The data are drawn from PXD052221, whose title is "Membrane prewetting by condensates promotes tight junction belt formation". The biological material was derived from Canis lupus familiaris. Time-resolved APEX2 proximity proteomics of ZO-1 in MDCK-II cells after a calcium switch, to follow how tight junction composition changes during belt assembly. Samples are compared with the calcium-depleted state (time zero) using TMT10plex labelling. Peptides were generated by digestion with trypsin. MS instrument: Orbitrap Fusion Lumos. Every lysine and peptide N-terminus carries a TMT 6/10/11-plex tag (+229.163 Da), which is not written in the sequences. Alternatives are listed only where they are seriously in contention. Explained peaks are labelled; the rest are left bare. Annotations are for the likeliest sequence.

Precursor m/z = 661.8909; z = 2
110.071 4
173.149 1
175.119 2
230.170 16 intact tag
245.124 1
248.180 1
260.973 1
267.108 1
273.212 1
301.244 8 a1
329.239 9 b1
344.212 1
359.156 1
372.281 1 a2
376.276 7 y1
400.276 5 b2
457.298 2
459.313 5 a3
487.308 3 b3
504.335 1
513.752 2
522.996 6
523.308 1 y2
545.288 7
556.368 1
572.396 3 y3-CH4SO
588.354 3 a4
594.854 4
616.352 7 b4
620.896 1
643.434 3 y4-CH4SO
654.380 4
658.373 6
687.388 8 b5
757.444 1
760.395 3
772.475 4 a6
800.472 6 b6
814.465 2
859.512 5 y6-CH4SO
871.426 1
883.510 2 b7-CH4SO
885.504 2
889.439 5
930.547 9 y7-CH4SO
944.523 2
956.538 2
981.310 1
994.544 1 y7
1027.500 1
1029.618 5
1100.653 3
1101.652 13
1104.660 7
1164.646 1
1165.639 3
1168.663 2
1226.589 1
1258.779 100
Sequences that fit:
1. VASEALM[Oxidation]K, probability 0.99
Modifications: oxidation on M7
Elemental formula: C52[13C]8H105N11[15N]2O17S
Cleavages seen: 7 of 7
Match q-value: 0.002
Observed mass: 1321.767 Da
Residues whose order the peaks leave open: none